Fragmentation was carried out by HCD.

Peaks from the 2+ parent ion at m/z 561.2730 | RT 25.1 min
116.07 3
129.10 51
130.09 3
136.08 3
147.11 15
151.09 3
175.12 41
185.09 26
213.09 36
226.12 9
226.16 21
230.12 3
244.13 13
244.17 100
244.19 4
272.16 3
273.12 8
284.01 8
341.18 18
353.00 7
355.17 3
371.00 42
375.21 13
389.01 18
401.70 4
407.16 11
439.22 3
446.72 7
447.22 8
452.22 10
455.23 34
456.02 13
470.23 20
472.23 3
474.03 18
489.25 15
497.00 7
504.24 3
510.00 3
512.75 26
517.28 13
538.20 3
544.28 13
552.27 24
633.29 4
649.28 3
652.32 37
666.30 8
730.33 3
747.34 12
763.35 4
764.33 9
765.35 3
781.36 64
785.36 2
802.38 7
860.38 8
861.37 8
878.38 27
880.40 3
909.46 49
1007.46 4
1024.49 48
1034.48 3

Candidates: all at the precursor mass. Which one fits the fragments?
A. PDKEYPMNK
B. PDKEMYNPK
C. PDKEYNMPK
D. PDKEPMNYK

Answer C: PDKEYNMPK. In terms of matched b and y ions, the counts are 14 for A, 13 for B, 16 for C and 10 for D.

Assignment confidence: almost certain
Identified fragments:
129.10 y1-H2O
130.09 y1-NH3
136.08 imm. Y
147.11 y1
185.09 a2
213.09 b2
226.16 y2-H2O
244.13 internal-DK
244.17 y2
341.18 b3
375.21 y3
446.72 y7-NH3++
452.22 b4-H2O
455.23 y7++
470.23 b4
472.23 y4-NH3
489.25 y4
512.75 y8++
538.20 internal-EYNM
552.27 precursor-H2O++
633.29 b5
652.32 y5
747.34 b6
763.35 y6-H2O
764.33 y6-NH3
781.36 y6
878.38 b7
909.46 y7
1007.46 y8-NH3
1024.49 y8